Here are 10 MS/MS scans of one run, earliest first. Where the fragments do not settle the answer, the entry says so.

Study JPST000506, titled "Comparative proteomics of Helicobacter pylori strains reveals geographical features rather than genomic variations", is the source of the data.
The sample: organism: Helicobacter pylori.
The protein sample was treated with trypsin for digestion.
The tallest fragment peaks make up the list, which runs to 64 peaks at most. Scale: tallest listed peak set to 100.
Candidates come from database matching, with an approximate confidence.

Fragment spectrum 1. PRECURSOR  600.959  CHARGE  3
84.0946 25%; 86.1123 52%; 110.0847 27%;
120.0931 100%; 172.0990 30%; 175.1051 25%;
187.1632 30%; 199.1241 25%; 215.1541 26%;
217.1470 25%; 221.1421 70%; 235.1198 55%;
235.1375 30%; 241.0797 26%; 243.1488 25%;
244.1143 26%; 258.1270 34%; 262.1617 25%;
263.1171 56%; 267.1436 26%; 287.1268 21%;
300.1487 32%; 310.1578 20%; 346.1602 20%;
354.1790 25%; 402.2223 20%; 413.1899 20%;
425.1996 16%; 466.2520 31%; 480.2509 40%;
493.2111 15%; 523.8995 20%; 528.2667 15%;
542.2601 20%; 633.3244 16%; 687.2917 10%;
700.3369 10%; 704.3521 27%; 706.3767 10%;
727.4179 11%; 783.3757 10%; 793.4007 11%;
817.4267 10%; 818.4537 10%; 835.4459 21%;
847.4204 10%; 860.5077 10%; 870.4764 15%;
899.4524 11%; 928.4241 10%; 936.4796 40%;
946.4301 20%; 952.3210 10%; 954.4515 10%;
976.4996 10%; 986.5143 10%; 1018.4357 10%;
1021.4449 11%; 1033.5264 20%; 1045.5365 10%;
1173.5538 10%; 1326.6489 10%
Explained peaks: nothing assigned
Proposed sequence: no reliable match

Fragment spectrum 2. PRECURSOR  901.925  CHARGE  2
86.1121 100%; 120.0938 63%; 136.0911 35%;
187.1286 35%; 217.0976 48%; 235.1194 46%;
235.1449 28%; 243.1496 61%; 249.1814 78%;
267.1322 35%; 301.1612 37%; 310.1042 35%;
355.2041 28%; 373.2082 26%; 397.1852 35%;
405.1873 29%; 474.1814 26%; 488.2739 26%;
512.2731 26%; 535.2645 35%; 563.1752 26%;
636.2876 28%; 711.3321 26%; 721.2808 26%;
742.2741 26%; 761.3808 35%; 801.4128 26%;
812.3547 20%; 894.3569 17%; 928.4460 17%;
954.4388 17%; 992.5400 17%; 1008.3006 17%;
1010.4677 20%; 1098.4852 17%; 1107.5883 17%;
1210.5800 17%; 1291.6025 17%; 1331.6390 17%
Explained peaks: nothing assigned
Proposed sequence: unassigned

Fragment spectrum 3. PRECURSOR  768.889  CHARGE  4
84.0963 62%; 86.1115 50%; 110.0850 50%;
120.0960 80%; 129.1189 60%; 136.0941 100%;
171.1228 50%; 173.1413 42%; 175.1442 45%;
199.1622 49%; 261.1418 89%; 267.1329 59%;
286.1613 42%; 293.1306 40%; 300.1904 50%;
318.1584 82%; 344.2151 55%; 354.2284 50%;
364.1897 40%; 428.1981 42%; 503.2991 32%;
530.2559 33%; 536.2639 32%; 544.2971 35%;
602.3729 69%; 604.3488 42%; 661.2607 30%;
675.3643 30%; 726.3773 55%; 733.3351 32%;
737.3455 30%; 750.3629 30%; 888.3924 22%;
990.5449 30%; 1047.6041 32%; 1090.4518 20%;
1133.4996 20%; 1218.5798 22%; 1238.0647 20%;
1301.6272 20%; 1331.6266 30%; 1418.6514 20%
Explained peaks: nothing assigned
Proposed sequence: unidentified

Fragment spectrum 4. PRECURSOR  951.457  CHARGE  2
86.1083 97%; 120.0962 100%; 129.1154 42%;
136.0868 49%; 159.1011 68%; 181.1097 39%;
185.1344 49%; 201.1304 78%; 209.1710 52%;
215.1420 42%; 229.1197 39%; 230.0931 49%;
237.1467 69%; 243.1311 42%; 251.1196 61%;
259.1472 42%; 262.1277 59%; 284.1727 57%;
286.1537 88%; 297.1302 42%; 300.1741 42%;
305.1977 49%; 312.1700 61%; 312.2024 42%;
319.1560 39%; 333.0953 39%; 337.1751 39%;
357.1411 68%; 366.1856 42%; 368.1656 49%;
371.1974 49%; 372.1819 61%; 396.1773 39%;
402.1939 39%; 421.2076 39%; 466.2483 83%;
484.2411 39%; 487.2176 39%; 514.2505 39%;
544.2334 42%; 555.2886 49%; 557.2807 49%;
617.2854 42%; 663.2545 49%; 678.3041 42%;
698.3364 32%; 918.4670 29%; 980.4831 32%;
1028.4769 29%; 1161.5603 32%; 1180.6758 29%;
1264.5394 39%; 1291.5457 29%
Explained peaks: nothing assigned
Proposed sequence: unidentified

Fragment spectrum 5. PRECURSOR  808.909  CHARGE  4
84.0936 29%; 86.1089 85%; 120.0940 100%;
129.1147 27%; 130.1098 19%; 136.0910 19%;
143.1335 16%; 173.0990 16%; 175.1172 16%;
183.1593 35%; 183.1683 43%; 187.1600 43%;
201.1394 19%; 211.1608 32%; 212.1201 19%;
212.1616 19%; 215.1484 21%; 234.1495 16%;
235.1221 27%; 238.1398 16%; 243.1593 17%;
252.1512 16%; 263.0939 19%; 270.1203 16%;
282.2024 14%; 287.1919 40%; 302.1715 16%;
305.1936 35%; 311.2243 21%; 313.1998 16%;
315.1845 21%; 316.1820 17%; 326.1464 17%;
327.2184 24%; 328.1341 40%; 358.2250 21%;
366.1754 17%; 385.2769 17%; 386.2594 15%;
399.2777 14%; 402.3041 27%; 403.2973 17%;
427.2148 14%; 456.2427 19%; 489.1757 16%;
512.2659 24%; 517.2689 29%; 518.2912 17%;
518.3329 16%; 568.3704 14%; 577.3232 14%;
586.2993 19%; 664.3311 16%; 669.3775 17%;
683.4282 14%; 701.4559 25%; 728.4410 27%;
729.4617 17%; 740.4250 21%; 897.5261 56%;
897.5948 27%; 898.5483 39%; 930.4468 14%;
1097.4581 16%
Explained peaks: nothing assigned
Proposed sequence: unidentified

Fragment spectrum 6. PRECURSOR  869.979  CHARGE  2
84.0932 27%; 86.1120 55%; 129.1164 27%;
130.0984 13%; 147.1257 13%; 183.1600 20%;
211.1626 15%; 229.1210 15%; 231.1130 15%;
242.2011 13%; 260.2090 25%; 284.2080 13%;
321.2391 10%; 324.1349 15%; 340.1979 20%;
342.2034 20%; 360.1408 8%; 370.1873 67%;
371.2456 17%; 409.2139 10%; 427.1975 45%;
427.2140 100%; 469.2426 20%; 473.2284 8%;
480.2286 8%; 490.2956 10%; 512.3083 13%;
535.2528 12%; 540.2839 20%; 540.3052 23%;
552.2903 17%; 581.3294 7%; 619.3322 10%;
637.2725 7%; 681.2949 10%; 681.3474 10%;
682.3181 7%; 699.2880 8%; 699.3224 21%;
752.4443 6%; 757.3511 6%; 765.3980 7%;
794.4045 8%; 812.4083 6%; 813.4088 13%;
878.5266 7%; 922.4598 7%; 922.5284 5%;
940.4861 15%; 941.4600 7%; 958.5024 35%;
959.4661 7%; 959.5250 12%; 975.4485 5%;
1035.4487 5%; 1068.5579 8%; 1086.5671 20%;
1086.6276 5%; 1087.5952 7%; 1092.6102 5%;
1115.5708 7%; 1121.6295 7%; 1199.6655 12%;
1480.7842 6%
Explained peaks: nothing assigned
Proposed sequence: unknown

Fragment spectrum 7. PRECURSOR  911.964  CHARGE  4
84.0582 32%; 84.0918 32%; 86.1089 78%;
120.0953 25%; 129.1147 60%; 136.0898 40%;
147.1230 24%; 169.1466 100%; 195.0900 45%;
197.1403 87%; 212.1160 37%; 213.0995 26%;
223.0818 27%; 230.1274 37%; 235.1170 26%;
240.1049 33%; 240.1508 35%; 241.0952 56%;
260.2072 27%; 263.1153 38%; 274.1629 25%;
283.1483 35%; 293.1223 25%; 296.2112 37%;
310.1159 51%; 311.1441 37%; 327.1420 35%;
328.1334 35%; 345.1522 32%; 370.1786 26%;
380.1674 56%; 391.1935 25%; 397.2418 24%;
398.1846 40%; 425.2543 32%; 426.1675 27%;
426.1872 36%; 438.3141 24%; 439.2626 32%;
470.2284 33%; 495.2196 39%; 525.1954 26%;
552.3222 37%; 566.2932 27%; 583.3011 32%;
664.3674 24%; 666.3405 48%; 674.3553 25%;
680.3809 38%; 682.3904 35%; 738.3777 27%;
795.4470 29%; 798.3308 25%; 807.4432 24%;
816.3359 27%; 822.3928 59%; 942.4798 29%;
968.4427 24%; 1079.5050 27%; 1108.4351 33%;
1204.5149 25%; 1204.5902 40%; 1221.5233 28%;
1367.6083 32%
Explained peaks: 552.3222 y4; 666.3405 y5 +N; 583.3011 y9^2+; 129.1147 Imm-R
Proposed sequence: GC[Carbamidomethyl]FEPIDRNFITESYQALKPIEEIQNKYNK
Est. probability: 0.60

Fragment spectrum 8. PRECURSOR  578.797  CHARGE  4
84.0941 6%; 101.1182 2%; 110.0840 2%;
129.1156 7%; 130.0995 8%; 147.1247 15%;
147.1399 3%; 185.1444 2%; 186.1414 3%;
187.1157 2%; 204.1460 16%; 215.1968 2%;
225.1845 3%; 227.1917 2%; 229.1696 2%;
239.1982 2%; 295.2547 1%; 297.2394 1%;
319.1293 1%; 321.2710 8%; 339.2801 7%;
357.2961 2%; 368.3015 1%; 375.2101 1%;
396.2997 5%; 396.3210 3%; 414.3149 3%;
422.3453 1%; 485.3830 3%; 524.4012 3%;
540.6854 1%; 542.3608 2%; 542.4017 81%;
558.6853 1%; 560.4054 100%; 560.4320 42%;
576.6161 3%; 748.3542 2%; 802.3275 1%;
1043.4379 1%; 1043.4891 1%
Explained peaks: nothing assigned
Proposed sequence: FAPLLLM[Oxidation]NLYEYIGNGKDPK
Est. probability: 0.45
Runners-up: QALSQEEIQNKVGFM[Oxidation]EFVAK, probability 0.20

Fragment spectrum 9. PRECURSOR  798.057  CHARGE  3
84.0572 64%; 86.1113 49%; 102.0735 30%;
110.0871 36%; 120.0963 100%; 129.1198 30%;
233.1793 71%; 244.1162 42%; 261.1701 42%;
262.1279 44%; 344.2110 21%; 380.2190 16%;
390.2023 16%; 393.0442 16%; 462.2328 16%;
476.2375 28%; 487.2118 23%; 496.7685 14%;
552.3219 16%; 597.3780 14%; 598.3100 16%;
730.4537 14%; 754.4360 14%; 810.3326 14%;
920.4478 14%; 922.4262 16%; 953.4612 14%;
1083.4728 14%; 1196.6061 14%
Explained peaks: nothing assigned
Proposed sequence: unknown

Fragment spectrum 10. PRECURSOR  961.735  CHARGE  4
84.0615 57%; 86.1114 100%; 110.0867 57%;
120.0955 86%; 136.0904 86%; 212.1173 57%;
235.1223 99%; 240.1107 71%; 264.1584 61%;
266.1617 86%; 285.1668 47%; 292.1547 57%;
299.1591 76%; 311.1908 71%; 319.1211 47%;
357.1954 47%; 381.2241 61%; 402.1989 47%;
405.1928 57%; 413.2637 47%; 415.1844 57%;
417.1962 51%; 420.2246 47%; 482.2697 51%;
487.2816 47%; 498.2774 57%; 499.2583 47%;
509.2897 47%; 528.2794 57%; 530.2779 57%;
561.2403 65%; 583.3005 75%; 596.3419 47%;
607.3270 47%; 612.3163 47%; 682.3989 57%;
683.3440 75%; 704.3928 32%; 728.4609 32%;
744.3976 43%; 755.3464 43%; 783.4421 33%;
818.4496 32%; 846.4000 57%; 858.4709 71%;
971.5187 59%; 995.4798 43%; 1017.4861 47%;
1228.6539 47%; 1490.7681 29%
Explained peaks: nothing assigned
Proposed sequence: unknown